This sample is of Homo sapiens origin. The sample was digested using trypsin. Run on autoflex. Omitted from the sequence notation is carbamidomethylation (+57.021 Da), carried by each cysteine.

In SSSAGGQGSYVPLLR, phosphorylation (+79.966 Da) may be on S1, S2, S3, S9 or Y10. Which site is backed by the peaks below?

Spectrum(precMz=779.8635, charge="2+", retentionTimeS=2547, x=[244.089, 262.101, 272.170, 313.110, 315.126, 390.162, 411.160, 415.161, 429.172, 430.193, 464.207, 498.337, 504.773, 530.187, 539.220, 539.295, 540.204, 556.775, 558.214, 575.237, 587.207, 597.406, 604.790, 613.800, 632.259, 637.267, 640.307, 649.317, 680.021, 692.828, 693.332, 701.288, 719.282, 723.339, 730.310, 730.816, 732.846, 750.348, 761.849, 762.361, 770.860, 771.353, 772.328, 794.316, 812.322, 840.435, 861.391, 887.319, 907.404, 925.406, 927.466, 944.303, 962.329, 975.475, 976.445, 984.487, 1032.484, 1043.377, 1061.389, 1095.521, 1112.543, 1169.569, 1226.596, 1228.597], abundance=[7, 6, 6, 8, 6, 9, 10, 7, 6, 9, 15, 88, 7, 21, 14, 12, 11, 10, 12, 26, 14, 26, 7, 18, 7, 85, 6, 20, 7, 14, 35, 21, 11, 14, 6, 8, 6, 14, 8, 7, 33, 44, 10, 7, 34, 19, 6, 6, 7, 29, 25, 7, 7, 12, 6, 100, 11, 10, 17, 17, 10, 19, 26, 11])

The modified site is Y10, giving SSSAGGQGSY(+79.97)VPLLR. Checked against b(9) at 719.282 and y(6) at 840.435: Y10 fits, no fit for S9. Judged by b(7) at 575.237, y(8) at 984.487 and y(11) at 1226.596, the fit is to Y10 and not to S3. Y10, not S2, is consistent with b(7) at 575.237, y(8) at 984.487 and y(11) at 1226.596.

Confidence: confident
Labelled peaks: b(3)-H2O at 244.089 | b(3) at 262.101 | b(4)-H2O at 315.126 | b(5) at 390.162 | b(6)-H2O at 429.172 | y(4) at 498.337 | y(9)(2+) at 556.775 | b(7)-NH3 at 558.214 | b(7) at 575.237 | y(5) at 597.406 | y(11)-H2O(2+) at 604.790 | y(11)(2+) at 613.800 | b(8) at 632.259 | y(12)-H2O(2+) at 640.307 | y(12)(2+) at 649.317 | y(13)(2+) at 692.828 | b(9)-H2O at 701.288 | b(9) at 719.282 | precursor-H2O(2+) at 770.860 | precursor-NH3(2+) at 771.353 | y(6) at 840.435 | y(7) at 927.466 | b(10)-H2O at 944.303 | b(10) at 962.329 | y(8) at 984.487 | b(11)-H2O at 1043.377 | b(11) at 1061.389 | y(9)-NH3 at 1095.521 | y(9) at 1112.543 | y(10) at 1169.569 | y(11) at 1226.596